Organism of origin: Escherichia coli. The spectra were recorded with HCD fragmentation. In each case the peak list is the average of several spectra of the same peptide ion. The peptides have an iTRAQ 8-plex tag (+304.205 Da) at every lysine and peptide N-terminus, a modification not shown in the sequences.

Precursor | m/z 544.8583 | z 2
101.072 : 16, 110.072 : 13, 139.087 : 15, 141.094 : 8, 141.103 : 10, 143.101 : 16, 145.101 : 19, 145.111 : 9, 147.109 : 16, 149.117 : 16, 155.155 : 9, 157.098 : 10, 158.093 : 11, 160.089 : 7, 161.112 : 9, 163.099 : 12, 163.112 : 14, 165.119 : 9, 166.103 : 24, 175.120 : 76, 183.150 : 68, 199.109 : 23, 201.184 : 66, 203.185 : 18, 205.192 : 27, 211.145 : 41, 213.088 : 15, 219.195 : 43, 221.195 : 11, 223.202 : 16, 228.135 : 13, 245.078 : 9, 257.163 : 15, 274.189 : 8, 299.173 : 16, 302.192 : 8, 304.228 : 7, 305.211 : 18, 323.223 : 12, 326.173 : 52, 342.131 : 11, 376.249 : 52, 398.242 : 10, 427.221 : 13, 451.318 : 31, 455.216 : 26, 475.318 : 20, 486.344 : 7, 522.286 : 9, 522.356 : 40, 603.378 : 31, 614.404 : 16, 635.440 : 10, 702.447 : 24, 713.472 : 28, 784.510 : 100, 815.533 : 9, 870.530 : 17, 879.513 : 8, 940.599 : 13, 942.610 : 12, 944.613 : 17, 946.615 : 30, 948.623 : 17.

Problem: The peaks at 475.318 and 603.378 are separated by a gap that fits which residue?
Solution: Between the peaks lies a gap of 128.060, matching glutamine (Q), for which the residue mass is 128.059.

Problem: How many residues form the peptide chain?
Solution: The peptide has 7 residues.

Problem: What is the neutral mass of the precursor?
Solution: Multiplying (m/z − 1.00728) by 2 gives a neutral mass of 1087.702 Da.

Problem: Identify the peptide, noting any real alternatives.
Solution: AVQVIVR [99%]

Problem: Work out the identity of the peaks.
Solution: {"Imm-Q": 101.072, "y1-NH3": 158.093, "y1": 175.120, "y2-NH3": 257.163, "y2": 274.189, "cleaved tag": 305.211, "b1": 376.249, "b2": 475.318, "y4": 486.344, "b3": 603.378, "y5": 614.404, "b4": 702.447, "y6": 713.472, "b5": 815.533}

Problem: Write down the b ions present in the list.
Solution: b1, b2, b3, b4 and b5.

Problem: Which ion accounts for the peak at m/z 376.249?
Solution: m/z 376.249, ion b1, the first residue (A), charge 1+.